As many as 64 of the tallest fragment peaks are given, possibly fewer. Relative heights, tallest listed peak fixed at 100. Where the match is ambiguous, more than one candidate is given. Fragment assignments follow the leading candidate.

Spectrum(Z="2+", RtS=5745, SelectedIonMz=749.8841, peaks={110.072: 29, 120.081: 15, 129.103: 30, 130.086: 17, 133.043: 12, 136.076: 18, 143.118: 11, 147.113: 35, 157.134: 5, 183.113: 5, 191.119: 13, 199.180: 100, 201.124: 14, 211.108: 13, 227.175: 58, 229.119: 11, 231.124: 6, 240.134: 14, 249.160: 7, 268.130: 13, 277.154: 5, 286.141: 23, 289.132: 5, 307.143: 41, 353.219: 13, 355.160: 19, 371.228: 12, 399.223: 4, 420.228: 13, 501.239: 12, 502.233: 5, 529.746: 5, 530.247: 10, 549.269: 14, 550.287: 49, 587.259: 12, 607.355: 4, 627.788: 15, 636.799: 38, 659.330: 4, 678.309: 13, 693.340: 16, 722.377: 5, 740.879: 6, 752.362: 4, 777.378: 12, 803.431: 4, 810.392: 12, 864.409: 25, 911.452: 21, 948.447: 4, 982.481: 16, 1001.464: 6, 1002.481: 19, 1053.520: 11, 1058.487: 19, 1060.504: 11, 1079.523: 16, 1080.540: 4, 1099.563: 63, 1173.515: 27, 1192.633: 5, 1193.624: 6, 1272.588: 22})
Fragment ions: 147.113 -> y1 | 307.143 -> y2 | 420.228 -> y3 | 549.269 -> y4 | 678.309 -> y5 | 777.378 -> y6 | 864.409 -> y7 | 1001.464 -> y8 | 501.239 -> y8 2+ | 1058.487 -> y9 | 529.746 -> y9 2+ | 1173.515 -> y10 | 587.259 -> y10 2+ | 1272.588 -> y11 | 636.799 -> y11 2+ | 693.340 -> y12 2+ | 227.175 -> b2 | 722.377 -> b7 | 1079.523 -> b10 | 1192.633 -> b11 | 129.103 -> y1-H2O | 130.086 -> y1-NH3 | 289.132 -> y2-H2O | 627.788 -> y11-H2O 2+ | 803.431 -> b8-H2O | 199.180 -> a2 | 740.879 -> prec-H2O 2+ | 201.124 -> internal-VE-CO | 211.108 -> internal-VE-H2O | 229.119 -> internal-VE | 110.072 -> imm. H | 133.043 -> imm. C(cam)
Putative IDs:
- IIVDGHSVEELC[Carbamidomethyl]K (prob. 99%)
Elemental formula: C64H107N17O22S
Theoretical neutral mass: 1497.7497 Da
Precursor mass error: +2.6 ppm
Cleavages seen: 12 of 12
Source protein: Transketolase (TKT, P29401)
Precursor neutral mass: 1497.754 Da

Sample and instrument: The sample originates from Homo sapiens. Conditions of this sample: material: peripheral blood mononuclear cell nuclear extract; treatment: none (nuclear proteome); extract: nuclear extract, FASP digest; method: label-free, SAX fractionation; fraction: SAX pH 6. The fragments were produced by HCD.